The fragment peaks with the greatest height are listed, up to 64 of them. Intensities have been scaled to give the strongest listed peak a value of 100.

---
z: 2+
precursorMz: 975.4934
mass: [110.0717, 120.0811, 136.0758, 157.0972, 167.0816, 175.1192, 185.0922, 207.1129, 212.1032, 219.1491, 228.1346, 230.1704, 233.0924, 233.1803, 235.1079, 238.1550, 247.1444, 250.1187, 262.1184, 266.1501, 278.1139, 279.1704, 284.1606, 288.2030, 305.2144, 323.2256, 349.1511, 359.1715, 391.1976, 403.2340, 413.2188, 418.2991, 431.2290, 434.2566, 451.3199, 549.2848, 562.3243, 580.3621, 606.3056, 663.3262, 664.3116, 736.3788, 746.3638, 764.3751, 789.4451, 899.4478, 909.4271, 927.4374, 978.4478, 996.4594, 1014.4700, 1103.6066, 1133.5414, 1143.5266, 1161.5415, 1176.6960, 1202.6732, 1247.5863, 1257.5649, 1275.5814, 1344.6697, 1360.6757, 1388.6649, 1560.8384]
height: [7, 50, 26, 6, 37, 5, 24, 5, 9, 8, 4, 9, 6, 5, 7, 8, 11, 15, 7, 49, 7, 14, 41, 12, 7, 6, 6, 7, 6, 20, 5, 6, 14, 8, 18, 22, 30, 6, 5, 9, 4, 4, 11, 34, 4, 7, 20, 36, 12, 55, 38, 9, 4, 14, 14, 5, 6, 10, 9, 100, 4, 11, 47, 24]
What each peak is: {"imm(F)": 120.0811, "imm(Y)": 136.0758, "internal PS-CO": 157.0972, "internal PS-H2O": 167.0816, "internal PS": 185.0922, "internal SF-CO": 207.1129, "internal VF-CO": 219.1491, "internal NI": 228.1346, "internal SF": 235.1079, "internal VF": 247.1444, "internal FN": 262.1184, "internal PSV-H2O": 266.1501, "y2": 279.1704, "internal PSV": 284.1606, "whole tag": 305.2144, "internal SFN": 349.1511, "internal PSVF": 431.2290, "b1": 434.2566, "b2": 549.2848, "y5": 562.3243, "b3": 606.3056, "b4": 663.3262, "a5": 736.3788, "b5-H2O": 746.3638, "b5": 764.3751, "y7": 789.4451, "a6": 899.4478, "b6-H2O": 909.4271, "b6": 927.4374, "b7-H2O": 996.4594, "b7": 1014.4700, "a8": 1133.5414, "b8-H2O": 1143.5266, "b8": 1161.5415, "a9": 1247.5863, "b9-H2O": 1257.5649, "b9": 1275.5814, "a10": 1360.6757, "b10": 1388.6649}
Top hit: (+304.21)-EDGGTYSFNIPSVFL
Assignment confidence: near certain
Also possible: none found
Chemical formula: C84[13C]7H133N17[15N]2O28; Bonds covered: 11 of 14; Protein match: Titin (TTN, A0A9F5I8Y1); Organism: Python bivittatus; Observed mass: 1948.972 Da; Order not shown by the fragments: P11-V13, F14-L15

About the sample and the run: The sample under study is from Python bivittatus. Sample conditions: material: heart ventricle tissue; mixed: pooled feeding timepoints (TMT multiplex). Digested with trypsin. Source instrument: Q Exactive HF-X. Fragment peaks have been charge-reduced to 1+ wherever their charge could be determined.